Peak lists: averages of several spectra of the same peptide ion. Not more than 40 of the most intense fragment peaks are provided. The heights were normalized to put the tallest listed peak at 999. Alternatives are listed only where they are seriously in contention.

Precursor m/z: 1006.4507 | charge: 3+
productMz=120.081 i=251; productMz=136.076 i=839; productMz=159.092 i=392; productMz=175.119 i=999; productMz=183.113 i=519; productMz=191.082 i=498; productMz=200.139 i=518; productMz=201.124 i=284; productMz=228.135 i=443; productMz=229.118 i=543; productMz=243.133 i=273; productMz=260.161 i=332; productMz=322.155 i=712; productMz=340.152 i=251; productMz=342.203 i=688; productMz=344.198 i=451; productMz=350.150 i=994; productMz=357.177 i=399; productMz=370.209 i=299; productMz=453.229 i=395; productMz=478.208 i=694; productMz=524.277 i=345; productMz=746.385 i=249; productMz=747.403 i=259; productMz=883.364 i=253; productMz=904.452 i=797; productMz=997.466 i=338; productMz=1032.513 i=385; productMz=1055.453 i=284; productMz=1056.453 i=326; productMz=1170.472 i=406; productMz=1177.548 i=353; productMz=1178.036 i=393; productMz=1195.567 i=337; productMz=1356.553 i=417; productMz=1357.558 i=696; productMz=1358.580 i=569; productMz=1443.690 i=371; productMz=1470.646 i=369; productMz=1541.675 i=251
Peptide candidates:
#1 YWQWPEYDKESFYYQGTTQLNDR - very likely, 90%
Formula: C140H185N33O43 | Intensity explained: 46% | Order taken from the database: Y1-W2, P5-Y13, G16-T17, T18-D22
Peak annotations: 120.081 imm(F), 136.076 imm(Y), 159.092 imm(W), 175.119 y(1), 200.139 int LN-CO, 228.135 int LN, 322.155 a(2), 350.150 b(2), 478.208 b(3), 746.385 y(6), 904.452 y(8), 1032.513 y(9), 1177.548 y(19)(2+), 1178.036 b(18)-H2O(2+), 1195.567 y(10)

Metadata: Taxon: Escherichia coli. Precursors were fragmented using HCD.